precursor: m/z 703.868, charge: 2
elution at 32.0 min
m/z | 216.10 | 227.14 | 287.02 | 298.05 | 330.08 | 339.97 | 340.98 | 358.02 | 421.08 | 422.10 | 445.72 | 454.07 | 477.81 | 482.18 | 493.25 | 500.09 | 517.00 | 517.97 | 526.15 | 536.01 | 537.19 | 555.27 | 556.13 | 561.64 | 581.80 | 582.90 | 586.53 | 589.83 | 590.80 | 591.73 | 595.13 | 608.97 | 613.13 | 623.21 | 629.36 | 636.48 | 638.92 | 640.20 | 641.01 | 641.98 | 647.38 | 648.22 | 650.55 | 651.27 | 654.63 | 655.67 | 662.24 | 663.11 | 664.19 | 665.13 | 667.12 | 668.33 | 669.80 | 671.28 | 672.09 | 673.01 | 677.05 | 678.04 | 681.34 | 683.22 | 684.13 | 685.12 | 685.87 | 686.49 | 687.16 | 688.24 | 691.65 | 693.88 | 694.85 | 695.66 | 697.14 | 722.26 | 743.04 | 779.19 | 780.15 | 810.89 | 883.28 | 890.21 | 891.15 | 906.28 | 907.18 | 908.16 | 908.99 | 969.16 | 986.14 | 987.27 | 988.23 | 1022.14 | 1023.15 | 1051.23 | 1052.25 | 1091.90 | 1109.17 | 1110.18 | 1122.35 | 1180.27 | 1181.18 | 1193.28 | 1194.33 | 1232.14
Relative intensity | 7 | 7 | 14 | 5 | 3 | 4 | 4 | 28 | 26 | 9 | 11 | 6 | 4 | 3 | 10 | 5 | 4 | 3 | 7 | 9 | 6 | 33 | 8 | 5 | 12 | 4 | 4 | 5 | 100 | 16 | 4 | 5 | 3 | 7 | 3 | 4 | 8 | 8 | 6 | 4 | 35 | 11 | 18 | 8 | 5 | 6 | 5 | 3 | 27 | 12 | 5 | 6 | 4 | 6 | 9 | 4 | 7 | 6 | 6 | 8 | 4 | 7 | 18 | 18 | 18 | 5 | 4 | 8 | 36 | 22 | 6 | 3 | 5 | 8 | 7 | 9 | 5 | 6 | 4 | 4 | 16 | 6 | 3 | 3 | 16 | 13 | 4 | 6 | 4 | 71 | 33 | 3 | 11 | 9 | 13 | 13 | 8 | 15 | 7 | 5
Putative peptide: ILASDQDKDFVR [0.99]
Modifications: none; Calculated monoisotopic mass: 1405.7201 Da; Measured neutral mass: 1405.721 Da; Order not shown by the fragments: F10-R12
Assignments:
  421.08 y3
  536.01 y4
  664.19 y5
  779.19 y6
  907.18 y7
  1022.14 y8
  1109.17 y9
  555.27 y9++
  1180.27 y10
  590.80 y10++
  647.38 y11++
  298.05 b3
  500.09 b5
  743.04 b7
  986.14 b9
  890.21 y7-NH3
  969.16 b9-NH3
  694.85 precursor-H2O++
  422.10 y3 iso1
  665.13 y5 iso1
  891.15 y7-NH3 iso1
  908.16 y7 iso1
  1023.15 y8 iso1
  1110.18 y9 iso1
  1181.18 y10 iso1

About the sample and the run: Digest: trypsin. The data were collected using CID fragmentation. MS2 resolution: low (0.5 m/z tolerance).